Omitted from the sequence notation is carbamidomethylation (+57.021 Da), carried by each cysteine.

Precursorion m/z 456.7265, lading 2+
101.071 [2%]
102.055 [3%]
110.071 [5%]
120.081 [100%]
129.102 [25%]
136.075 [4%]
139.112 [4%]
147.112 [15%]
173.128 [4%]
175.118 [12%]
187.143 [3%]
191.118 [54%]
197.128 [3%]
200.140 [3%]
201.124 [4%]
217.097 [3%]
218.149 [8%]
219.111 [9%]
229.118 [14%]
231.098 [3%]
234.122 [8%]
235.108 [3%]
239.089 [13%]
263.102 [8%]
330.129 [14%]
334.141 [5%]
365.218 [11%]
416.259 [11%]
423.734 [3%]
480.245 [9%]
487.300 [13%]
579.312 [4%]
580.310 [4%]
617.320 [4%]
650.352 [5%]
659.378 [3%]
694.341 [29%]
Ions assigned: 147.112 -> y1+ | 218.149 -> y2+ | 365.218 -> y3+ | 480.245 -> y4+ | 579.312 -> y5+ | 694.341 -> y6+ | 219.111 -> b2+ | 334.141 -> b3+ | 129.102 -> y1-H2O+ | 200.140 -> y2-H2O+ | 201.124 -> y2-NH3+ | 191.118 -> a2+ | 235.108 -> int FD-CO | 263.102 -> int FD | 330.129 -> int DVD | 120.081 -> Imm-F
Proposed peptide: AFDVDFAK
ID confidence: almost certain
Next best: none found
Modified residues: none
Formula: C43H61N9O13
Matched intensity: 71%
Cleavages seen: 6 of 7
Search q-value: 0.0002
Measured neutral mass: 911.438 Da

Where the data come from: Proteins were digested with trypsin. Which instrument and fragmentation? Q Exactive HF and HCD.